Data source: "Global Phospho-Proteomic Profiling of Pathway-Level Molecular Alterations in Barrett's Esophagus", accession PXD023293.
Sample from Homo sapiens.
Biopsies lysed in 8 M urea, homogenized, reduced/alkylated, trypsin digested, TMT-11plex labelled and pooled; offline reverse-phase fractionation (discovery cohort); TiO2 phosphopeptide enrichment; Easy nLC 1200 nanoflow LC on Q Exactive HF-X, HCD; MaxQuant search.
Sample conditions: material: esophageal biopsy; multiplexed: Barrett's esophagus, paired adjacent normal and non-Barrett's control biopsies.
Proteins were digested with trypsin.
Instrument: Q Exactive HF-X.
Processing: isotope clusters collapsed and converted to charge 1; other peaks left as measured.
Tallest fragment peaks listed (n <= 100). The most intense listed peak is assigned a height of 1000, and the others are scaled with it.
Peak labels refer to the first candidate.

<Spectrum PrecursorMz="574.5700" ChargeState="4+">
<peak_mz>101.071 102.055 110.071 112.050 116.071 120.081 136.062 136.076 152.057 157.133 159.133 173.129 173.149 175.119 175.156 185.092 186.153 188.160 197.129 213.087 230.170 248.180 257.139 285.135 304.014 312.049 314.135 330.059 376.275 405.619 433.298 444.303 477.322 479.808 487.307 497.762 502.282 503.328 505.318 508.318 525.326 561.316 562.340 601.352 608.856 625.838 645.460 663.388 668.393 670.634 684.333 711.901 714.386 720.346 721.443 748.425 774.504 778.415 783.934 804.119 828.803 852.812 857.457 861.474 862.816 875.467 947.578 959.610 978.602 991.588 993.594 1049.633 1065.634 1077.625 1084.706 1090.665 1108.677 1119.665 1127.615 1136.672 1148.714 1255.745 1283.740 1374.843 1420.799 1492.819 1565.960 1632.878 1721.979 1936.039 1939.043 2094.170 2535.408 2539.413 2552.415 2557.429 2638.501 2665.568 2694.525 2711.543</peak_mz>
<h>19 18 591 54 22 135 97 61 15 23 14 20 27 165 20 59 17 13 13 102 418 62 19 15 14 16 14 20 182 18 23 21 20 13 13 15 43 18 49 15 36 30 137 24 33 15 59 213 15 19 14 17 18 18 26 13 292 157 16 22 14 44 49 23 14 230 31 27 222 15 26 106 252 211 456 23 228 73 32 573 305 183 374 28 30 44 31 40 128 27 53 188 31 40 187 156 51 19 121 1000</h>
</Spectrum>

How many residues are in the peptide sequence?
A total of 14 residues.

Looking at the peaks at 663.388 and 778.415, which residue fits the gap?
A difference of 115.027 is observed; it matches aspartate (D), residue mass 115.027.

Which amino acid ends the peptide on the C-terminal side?
K, lysine.

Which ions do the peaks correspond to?
m/z 376.28: y1
m/z 505.32: y2
m/z 562.34: y3
m/z 663.39: y4
m/z 778.42: y5
m/z 875.47: y6
m/z 978.60: b4
m/z 1065.63: b5
m/z 1136.67: b6
m/z 1283.74: b7
m/z 1420.80: b8
m/z 1632.88: b10
m/z 487.31: y2-H2O
m/z 857.46: y6-H2O
m/z 497.76: y7-H2O(2+)
m/z 1108.68: a6
m/z 1255.75: a7
m/z 314.14: int. PDT
m/z 102.06: imm. E
m/z 110.07: imm. H
m/z 120.08: imm. F
m/z 136.08: imm. Y
m/z 230.17: whole tag

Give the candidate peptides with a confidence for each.
[TMT6plex]-K[TMT6plex]LYDSAFHPDTGEK[TMT6plex], probability 0.99

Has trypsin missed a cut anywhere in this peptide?
Yes; the enzyme missed 1, after K1.

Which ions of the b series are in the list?
b4, b5, b6, b7, b8 and b10.

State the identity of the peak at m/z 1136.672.
The ion b6 accounts for m/z 1136.672: the first 6 residues (KLYDSA), charge 1+.